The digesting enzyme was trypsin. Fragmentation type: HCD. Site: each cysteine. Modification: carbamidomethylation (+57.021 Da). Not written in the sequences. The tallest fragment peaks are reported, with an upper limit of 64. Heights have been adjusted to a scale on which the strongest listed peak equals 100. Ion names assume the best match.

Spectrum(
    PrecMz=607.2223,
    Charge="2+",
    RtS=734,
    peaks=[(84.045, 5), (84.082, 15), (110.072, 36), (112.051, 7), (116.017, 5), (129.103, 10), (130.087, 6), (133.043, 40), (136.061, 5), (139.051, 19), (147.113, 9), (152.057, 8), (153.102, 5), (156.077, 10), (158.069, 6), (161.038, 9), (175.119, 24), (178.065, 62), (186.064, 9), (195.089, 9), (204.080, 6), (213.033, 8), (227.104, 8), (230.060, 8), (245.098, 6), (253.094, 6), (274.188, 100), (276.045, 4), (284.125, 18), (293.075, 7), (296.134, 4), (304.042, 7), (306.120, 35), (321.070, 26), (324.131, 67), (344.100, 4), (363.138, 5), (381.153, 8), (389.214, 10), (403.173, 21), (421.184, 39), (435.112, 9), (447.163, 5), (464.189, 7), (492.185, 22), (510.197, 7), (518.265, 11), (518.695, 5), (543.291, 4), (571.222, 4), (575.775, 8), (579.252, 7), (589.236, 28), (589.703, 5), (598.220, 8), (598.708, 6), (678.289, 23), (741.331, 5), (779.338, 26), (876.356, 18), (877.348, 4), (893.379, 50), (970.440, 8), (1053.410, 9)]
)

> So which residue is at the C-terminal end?
That is arginine (R).

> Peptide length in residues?
Peptide length = 9 residues.

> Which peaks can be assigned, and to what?
175.119 → y1 +R
274.188 → y2 +V
389.214 → y3 +D
678.289 → y5 +CE
779.338 → y6 +T
893.379 → y7 +N
1053.410 → y8 +C
321.070 → b2 +CC
435.112 → b3 +N
876.356 → y7-NH3
518.695 → y8-NH3++
133.043 → a1
293.075 → a2
598.220 → prec-H2O++
598.708 → prec-NH3++
84.045 → imm. E-H2O

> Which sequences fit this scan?
CCNTCEDVR (99%)